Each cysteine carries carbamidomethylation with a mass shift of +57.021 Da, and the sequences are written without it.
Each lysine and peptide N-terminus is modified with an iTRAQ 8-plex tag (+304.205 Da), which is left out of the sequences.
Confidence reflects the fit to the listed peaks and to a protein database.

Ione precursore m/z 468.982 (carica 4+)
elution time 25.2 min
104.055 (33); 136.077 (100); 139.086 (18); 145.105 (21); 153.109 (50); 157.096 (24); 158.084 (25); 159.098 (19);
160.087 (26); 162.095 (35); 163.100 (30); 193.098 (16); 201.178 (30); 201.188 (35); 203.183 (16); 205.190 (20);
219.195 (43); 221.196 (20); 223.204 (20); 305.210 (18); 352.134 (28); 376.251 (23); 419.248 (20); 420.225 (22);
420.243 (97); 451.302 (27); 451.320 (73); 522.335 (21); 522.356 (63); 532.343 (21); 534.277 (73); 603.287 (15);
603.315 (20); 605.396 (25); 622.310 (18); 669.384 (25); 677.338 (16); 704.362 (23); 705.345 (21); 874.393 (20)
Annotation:
- y1, 451.320
- y2, 522.356
- y3, 669.384
- b1, 420.243
- b2, 534.277
- y3-CH4SO, 605.396
- b3-H2O, 603.315
- b4-H2O, 704.362
- b4-NH3, 705.345
- internal-MGY, 352.134
- immonium M, 104.055
- immonium Y, 136.077
- whole tag, 305.210
Candidate: DNSTMGYMM[Oxidation]AK (80%) or DNSTMGYM[Oxidation]MAK (10%) or DNSTM[Oxidation]GYMMAK (10%)
Protein match: Histidine kinase/HSP90-like ATPase domain-containing protein (HSP90AB1, A0ABI7XV76) | Location: 597-607 | Observed mass: 1871.899 Da

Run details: Species sampled: Felis catus. Recorded for this sample: time: 7 days post-infection. The digestion used trypsin. Analysis was carried out on TripleTOF 5600.